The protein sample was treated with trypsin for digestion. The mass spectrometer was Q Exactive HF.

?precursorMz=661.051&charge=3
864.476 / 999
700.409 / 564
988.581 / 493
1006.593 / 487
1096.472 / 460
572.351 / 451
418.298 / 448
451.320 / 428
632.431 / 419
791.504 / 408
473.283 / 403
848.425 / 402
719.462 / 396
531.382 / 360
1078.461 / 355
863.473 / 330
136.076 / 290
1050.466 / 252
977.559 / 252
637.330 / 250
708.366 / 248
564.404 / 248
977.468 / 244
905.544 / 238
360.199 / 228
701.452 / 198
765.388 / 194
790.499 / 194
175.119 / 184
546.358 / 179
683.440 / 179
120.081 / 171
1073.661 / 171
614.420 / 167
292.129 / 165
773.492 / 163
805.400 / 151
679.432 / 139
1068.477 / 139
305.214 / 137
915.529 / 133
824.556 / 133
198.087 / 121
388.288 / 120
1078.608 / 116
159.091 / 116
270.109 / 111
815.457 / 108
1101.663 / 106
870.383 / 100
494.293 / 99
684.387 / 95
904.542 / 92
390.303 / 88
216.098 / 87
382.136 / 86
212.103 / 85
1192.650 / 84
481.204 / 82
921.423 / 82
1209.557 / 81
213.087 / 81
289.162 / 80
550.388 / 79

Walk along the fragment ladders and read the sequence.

Neutral precursor mass: 1980.131 Da, from m/z 661.051 at charge 3+.

y-ion ladder, read starting at the C-terminus, from H2O plus a proton (19.018):
y1 175.119: +156.101 = R
y2 289.162: +114.043 = N
y3 360.199: +71.037 = A
y4 473.283: +113.084 = L/I
y5 572.351: +99.068 = V
y6 700.409: +128.058 = Q
y7 863.473: +163.064 = Y
Taking the last y ion from MH+ leaves 1117.67 = residues left unassigned

b-ion ladder, read starting at the N-terminus, from a single proton (1.007):
b1 418.298: +417.291 = L/I with the terminal +304.21
b2 531.382: +113.084 = L/I
b3 632.431: +101.049 = T
b4 719.462: +87.031 = S
b5 790.499: +71.037 = A
b6 904.542: +114.043 = N

Between the cleavages of b 904.542 and y 863.473, by the precursor mass: 214.13 = a gap that may be L/I + T (this step gives no order)

So far the sequence reads (tmtpro)-LLTSAN<214.13>YQVLANR, with masses in place of the unread parts. L is written for L/I.

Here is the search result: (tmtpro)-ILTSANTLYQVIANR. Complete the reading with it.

214.13 Da is TL, whose residues add up to 214.132.
Whole peptide: calculated 1980.133 Da, measured 1980.131.

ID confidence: very strong, 99%
Identified fragments: y6 = 700.409 | y5 = 572.351 | b1 = 418.298 | b3 = 632.431 | y4 = 473.283 | b4 = 719.462 | b2 = 531.382 | y7 = 863.473 | Imm-Y = 136.076 | y3 = 360.199 | b4-H2O = 701.452 | b5 = 790.499 | y1 = 175.119 | b3-H2O = 614.420 | tag ion = 305.214 | b6 = 904.542 | a1 = 390.303 | y2 = 289.162